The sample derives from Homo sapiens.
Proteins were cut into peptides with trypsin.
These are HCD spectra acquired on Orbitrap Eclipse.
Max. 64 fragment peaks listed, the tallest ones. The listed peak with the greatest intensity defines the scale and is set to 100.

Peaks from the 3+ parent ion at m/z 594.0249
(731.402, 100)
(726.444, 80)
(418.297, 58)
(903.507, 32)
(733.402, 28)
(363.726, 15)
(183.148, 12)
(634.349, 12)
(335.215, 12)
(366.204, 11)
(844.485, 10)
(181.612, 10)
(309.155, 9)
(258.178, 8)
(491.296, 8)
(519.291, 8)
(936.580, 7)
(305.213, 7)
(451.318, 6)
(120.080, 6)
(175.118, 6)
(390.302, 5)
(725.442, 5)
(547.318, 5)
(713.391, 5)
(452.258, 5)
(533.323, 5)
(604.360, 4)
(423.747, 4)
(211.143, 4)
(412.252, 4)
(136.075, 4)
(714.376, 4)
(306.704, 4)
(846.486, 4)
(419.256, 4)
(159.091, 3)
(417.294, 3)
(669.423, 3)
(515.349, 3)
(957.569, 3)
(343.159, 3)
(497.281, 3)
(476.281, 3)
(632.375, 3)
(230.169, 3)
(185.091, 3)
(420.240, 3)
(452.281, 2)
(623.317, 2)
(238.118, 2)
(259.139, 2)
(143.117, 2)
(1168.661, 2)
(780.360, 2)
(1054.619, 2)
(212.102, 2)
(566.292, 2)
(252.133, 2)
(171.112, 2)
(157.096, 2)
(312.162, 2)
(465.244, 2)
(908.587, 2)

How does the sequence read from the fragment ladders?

The precursor appears at m/z 594.0249 with charge 3+; its neutral mass is 1779.053 Da.

Reading from the C-terminal end, the y series starts at water plus a proton (19.018):
y1 175.118: +156.100 = R
y? 476.281: +301.163 = unidentified residues
y? 547.318: +71.037 = A
y? 634.349: +87.031 = S
y? 731.402: +97.053 = P
y? 844.485: +113.083 = L/I
y? 957.569: +113.084 = L/I
y? 1054.619: +97.050 = P
y? 1168.661: +114.042 = tentatively N, or G + G
Between the last y ion and the whole peptide (MH+): 611.40 = unidentified residues

The b series goes from the N-terminus, and its starting value is a proton (1.007):
b1 418.297: +417.290 = L/I with the terminal +304.21
b2 515.349: +97.052 = P
b4 669.423: +154.074 = a mass that would fit G + P
b5 726.444: +57.021 = G
b7 936.580: +210.136 = a mass that would fit L/I + P

Given the precursor mass, the b ion at 515.349 and the y ion at 1168.661 break bonds that are 97.06 apart: P
Given the precursor mass, the b ion at 669.423 and the y ion at 1168.661 break bonds that are 57.02 apart: G

The steps fix [TMTpro]-LPPGGPLLPSA[301.163]R, where a mass stands for residues that they leave open. Mass does not tell L from I, so L stands for either.

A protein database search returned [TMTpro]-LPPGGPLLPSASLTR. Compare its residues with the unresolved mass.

301.163 Da is SLT, whose residues add up to 301.164.
The whole peptide comes to 1779.058 Da, against 1779.053 measured.

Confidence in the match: almost certain, 99%
Identified fragments:
internal PS-28: 157.096
y1: 175.118
internal PL-28: 183.148
internal PS: 185.091
internal PL: 211.143
internal PGG: 212.102
internal PPG: 252.133
y2-17: 259.139
whole tag: 305.213
internal PPGG: 309.155
internal PSAS: 343.159
y7^2: 366.204
a1: 390.302
b1: 418.297
y4: 476.281
b2: 515.349
internal PPGGPL: 519.291
y5: 547.318
y6: 634.349
b4: 669.423
y7-18: 713.391
y7-17: 714.376
b5: 726.444
y7: 731.402
y8: 844.485
a7: 908.587
b7: 936.580
y9: 957.569
y10: 1054.619
y12: 1168.661